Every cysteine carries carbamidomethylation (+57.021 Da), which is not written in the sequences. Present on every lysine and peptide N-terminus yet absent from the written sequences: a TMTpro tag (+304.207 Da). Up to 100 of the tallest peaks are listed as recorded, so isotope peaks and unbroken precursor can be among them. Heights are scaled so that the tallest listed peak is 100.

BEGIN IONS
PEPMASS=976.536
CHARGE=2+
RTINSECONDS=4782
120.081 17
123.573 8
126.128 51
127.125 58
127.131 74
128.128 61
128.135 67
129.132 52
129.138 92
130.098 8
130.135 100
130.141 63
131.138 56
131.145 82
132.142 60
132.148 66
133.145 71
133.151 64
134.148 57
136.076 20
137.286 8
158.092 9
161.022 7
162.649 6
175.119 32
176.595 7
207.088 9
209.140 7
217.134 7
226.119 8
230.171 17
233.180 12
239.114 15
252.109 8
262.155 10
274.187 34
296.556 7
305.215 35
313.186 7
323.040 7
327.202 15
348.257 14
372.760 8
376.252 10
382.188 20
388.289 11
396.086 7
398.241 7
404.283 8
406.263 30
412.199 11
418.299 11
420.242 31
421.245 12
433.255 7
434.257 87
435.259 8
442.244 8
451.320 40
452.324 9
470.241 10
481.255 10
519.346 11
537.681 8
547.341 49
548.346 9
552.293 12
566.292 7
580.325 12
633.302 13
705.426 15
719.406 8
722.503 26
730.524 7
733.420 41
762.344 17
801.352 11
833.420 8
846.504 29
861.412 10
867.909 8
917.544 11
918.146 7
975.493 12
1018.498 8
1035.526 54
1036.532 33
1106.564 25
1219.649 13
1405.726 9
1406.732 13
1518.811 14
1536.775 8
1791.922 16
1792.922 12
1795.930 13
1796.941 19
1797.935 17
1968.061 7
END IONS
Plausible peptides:
1. EIWLAPPQFYEVR - very high
Chemical formula: C88[13C]7H139N19[15N]2O23
Share of listed intensity explained: 74%
Bond coverage: 8 of 12
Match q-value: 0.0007
Protein match: Acyl-coenzyme A diphosphatase NUDT19 (Nudt19, Q6AYD9)
Position in protein: 232-244
Species: Rattus norvegicus
Residues the ladder does not order: P6-F9, Y10-E11
Matched peaks: [(175.119, "y1"), (274.187, "y2"), (566.292, "y4"), (1035.526, "y8"), (1106.564, "y9"), (1219.649, "y10"), (1405.726, "y11"), (1518.811, "y12"), (434.257, "b1"), (547.341, "b2"), (733.420, "b3"), (846.504, "b4"), (917.544, "b5"), (158.092, "y1-NH3"), (1018.498, "y8-NH3"), (406.263, "a1"), (519.346, "a2"), (705.426, "a3"), (226.119, "internal-PQ"), (470.241, "internal-PPQF"), (633.302, "internal-PPQFY"), (762.344, "internal-PPQFYE"), (120.081, "imm. F"), (136.076, "imm. Y"), (305.215, "tag ion"), (126.128, "reporter"), (127.125, "reporter"), (127.131, "reporter"), (128.128, "reporter"), (128.135, "reporter"), (129.132, "reporter"), (129.138, "reporter"), (130.135, "reporter"), (130.141, "reporter"), (131.138, "reporter"), (131.145, "reporter"), (132.142, "reporter"), (132.148, "reporter"), (133.145, "reporter"), (133.151, "reporter"), (134.148, "reporter"), (435.259, "b1 isotope"), (548.346, "b2 isotope"), (1036.532, "y8 isotope"), (1406.732, "y11 isotope")]

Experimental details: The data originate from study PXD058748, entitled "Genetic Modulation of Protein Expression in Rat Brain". Derived from Rattus norvegicus. Digest: trypsin. Note that the data were acquired on Orbitrap Fusion with HCD fragmentation.